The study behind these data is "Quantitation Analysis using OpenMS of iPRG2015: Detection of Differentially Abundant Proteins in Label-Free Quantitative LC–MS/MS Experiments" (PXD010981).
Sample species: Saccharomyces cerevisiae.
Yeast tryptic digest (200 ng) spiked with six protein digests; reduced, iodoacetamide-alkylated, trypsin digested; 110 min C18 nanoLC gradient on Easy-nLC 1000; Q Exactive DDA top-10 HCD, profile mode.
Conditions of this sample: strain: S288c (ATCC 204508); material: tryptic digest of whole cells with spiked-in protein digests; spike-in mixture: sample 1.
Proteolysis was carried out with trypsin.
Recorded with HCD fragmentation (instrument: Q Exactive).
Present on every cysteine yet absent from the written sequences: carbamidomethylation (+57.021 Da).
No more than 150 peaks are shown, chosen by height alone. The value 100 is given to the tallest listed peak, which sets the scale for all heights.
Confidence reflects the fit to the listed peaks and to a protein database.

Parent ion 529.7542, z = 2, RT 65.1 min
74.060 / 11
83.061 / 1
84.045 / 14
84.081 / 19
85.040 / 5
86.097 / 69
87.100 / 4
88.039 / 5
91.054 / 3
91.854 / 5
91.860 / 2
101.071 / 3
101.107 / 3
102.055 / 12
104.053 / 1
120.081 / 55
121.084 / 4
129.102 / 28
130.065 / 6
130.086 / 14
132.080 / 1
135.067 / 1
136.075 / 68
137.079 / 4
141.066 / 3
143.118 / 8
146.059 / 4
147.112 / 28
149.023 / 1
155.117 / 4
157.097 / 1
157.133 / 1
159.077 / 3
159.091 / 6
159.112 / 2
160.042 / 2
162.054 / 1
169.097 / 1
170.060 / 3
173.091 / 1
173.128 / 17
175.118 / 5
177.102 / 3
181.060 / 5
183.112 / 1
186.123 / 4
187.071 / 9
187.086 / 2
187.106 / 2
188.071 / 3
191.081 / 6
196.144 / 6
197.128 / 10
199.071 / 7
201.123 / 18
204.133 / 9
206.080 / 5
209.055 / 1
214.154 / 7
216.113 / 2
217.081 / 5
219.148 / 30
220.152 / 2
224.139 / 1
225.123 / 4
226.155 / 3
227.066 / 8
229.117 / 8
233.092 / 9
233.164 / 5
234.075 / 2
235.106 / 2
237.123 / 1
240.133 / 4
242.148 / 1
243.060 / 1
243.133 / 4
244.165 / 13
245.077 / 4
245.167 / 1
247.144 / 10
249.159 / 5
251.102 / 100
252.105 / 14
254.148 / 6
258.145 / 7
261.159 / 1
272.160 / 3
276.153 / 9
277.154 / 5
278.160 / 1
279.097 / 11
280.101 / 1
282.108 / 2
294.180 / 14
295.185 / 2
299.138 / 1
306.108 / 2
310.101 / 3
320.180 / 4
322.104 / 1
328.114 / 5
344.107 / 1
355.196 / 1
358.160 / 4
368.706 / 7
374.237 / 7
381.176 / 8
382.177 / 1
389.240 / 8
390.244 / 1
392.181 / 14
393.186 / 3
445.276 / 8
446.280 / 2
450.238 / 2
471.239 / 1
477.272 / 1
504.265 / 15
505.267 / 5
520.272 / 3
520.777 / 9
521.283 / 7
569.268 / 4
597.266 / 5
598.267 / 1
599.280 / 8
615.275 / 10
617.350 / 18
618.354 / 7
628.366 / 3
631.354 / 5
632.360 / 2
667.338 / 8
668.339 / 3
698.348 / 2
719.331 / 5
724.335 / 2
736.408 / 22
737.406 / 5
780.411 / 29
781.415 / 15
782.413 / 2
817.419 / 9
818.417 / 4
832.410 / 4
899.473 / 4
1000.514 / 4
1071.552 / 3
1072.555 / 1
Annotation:
147.11 y1 +K
276.15 y2 +E
389.24 y3 +L
504.27 y4 +D
617.35 y5 +L
780.41 y6 +Y
279.10 b2 +DY
129.10 y1-18
130.09 y1-17
258.15 y2-18
88.04 a1
251.10 a2
358.16 internal DLE
392.18 internal YLD
505.27 internal YLDL
84.05 E-18 immonium
84.08 K-17 immonium
86.10 L/I immonium
101.11 K immonium
102.06 E immonium
136.08 Y immonium
87.10 L/I immonium 13C
137.08 Y immonium 13C
252.11 a2 13C
280.10 b2 13C
390.24 y3 13C
393.19 internal YLD 13C
618.35 y5 13C
781.42 y6 13C
782.41 y6 13C2
Assignment: DYYLDLEK
Confidence in the match: near certain
Elemental formula: C49H71N9O17 | Precursor error: -2.8 ppm | Share of listed intensity explained: 46% | Protein match: AMP deaminase (AMD1, P15274) | Neutral mass: 1057.494 Da | Residues the ladder does not order: D1-Y2